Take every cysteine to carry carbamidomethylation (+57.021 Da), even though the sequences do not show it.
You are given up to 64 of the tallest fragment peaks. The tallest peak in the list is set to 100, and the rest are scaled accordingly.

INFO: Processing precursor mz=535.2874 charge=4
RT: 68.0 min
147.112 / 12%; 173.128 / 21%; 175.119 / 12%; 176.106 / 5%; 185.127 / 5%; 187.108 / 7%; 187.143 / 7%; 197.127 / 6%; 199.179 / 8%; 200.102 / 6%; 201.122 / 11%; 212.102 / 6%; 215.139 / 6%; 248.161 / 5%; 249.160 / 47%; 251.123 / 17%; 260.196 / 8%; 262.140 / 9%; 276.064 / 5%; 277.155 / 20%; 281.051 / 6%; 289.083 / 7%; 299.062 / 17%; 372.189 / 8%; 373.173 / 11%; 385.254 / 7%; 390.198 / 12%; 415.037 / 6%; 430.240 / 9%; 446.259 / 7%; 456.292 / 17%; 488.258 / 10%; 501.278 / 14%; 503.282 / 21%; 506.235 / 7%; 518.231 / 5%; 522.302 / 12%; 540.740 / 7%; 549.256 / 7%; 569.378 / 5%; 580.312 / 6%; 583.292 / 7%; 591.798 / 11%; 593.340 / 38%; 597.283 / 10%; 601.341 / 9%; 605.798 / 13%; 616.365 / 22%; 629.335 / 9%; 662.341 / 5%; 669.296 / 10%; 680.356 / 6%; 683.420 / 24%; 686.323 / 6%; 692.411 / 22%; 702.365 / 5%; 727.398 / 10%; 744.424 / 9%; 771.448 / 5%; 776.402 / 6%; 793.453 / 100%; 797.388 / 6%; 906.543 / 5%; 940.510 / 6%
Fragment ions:
147.112: y1 +K
262.140: y2 +D
390.198: y3 +Q
503.282: y4 +I
616.365: y5 +L
744.424: y6 +Q
506.235: b4
669.296: b5 +Y
797.388: b6 +K
549.256: b9(2+) +DNA
605.798: b10(2+) +L
662.341: b11(2+) +L
372.189: y3-H2O
373.173: y3-NH3
727.398: y6-NH3
540.740: b9-NH3(2+)
597.283: b10-NH3(2+)
Hits:
1) YRGEYKDNALLAQLIQDK (confidence 99%)
PTMs: none; Elemental formula: C95H152N26O30; Monoisotopic mass: 2137.1168 Da; Precursor mass error: +1.7 ppm; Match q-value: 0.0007; Protein match: Syntaxin-binding protein 1 (STXBP1, P61764); Location: 191-208; Organism: Homo sapiens; Residues the ladder does not order: Y1-E4, D7-A9

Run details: Derived from Homo sapiens. Experimental condition: material: frontal cortex; clinical group: normal. Cleaved with trypsin. MS2 spectra: HCD, acquired on Q Exactive HF.